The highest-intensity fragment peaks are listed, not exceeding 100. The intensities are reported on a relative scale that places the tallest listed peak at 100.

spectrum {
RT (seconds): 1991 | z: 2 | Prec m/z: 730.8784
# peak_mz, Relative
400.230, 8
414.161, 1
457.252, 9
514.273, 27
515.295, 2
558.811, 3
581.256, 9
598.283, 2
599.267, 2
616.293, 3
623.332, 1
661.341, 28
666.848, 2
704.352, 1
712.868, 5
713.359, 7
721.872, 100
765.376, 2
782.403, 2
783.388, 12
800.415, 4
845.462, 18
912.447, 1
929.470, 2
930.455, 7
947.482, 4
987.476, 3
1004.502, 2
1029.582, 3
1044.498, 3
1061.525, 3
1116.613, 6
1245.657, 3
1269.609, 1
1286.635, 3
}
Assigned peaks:
ion	m/z
p-H2O²⁺	721.872
y7	661.341
y6	514.273
y8	845.462
b6-NH3	783.388
y5	457.252
y4	400.230
b7-NH3	930.455
y10	1116.613
b7	947.482
b6	800.415
b5	616.293
b9	1061.525
b8-NH3	987.476
b9-NH3	1044.498
y9	1029.582
b12	1286.635
y11	1245.657
y10²⁺	558.811
y9²⁺	515.295
b8	1004.502
b6-H2O	782.403
b7-H2O	929.470
b5-NH3	599.267
b5-H2O	598.283
y12²⁺	666.848
b12-NH3	1269.609
y11²⁺	623.332
b4-H2O	414.161
Proposed sequence: QSESK[Propionyl]K[Propionyl]FGGPGAR
Probability correct: 90%
Mods: propionylation on K5 and propionylation on K6 | Formula: C63H101N19O21 | Monoisotopic mass: 1459.7419 Da | Intensity explained: 91% | Bond coverage: 10 of 12 | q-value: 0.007 | Protein: 30S ribosomal protein S9 (rps9p, A0A060HLY8) | Order not fixed by the main ion series: P10-A12

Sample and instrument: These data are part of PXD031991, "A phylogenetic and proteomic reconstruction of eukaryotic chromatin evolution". Comparative proteomics of histones and chromatin proteins across eukaryotes and archaea, to map histone post-translational modifications and reconstruct chromatin evolution. Histones were acid-extracted from diverse species and analysed by LC-MS/MS; this deposit holds a single run from Acanthamoeba castellanii. Conditions of this sample: organism: Acanthamoeba castellanii; extract: acid-extracted histones. Protein cleavage by trypsin. The fragmentation method was CID, and the measurements were made on Orbitrap Fusion Lumos.